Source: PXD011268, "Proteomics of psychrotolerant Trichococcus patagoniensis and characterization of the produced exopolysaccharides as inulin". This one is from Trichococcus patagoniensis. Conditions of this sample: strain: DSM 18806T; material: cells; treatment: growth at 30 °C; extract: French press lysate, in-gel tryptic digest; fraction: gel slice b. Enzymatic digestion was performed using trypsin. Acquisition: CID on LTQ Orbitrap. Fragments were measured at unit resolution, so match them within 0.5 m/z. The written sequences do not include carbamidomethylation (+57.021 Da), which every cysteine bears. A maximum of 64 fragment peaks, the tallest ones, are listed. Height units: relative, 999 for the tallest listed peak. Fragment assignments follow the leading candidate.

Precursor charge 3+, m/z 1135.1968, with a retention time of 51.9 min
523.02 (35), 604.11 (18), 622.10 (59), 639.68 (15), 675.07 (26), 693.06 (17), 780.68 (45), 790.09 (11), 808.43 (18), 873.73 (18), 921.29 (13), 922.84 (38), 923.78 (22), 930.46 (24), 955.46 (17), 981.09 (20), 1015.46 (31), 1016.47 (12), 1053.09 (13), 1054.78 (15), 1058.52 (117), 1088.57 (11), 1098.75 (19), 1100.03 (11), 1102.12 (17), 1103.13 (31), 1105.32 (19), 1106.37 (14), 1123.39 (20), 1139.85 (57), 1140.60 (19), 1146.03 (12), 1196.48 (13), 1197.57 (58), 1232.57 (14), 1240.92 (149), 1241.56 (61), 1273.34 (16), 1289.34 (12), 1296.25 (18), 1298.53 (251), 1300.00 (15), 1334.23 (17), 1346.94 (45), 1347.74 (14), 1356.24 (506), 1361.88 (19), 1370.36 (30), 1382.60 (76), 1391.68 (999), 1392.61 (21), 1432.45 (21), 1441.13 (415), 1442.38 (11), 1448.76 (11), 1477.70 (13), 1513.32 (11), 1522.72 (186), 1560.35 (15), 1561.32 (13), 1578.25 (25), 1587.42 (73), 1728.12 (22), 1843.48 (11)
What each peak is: {"523.02": "b4", "622.10": "b5", "675.07": "b6-H2O", "780.68": "y15++", "930.46": "y18++", "1015.46": "y29+++", "1058.52": "y30+++", "1139.85": "y22++", "1197.57": "y23++", "1240.92": "y24++", "1298.53": "y25++", "1346.94": "y26-H2O++", "1356.24": "y26++", "1370.36": "b26++", "1382.60": "y27-H2O++", "1391.68": "y27++", "1441.13": "y28++", "1522.72": "y29++", "1578.25": "y30-H2O++", "1587.42": "y30++"}
Best hit: TEEYVADDSDGNFTLADLLGDKLSGLKDDSEA
Confidence in the match: near certain
Chemical formula: C144H223N35O60 | Explained intensity: 81% | Bonds covered: 12 of 31 | Protein's organism: Trichococcus patagoniensis